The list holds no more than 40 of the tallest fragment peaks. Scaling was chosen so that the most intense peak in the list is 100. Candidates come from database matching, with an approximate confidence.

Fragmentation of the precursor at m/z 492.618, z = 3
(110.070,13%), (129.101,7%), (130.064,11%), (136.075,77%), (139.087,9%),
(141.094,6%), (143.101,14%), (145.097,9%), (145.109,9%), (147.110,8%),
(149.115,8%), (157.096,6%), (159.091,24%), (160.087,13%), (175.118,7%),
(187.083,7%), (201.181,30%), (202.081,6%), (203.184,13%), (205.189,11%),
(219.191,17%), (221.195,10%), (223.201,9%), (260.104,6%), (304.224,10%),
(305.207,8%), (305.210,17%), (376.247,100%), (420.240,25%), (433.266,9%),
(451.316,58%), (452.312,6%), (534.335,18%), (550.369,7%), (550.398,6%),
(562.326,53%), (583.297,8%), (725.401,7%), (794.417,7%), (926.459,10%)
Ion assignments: 376.25 = b1 | 136.08 = imm. Y | 451.32 = y1 | 562.33 = b2 | 159.09 = imm. W | 534.34 = a2 | 305.21 = whole tag | 926.46 = b5 | 794.42 = b4-H2O | 202.08 = internal SN
Matches: {"(+304.21)-AWYSNVK(+304.21)": "99%"}
Monoisotopic mass: 1474.8394 Da; Share of listed intensity explained: 55%; Backbone bonds with an ion: 4 of 6; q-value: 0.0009; Protein: Rab-GAP TBC domain-containing protein (TBC1D5, A0ABI7YW13); Residues: 113-119; Taxon: Felis catus; Measured neutral mass: 1474.832 Da

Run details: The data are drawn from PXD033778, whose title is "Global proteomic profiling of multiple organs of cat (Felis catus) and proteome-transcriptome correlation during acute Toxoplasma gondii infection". This sample is of Felis catus origin. The sample: time: 7 days post-infection. Digestion of the proteins employed trypsin. Source instrument: TripleTOF 5600.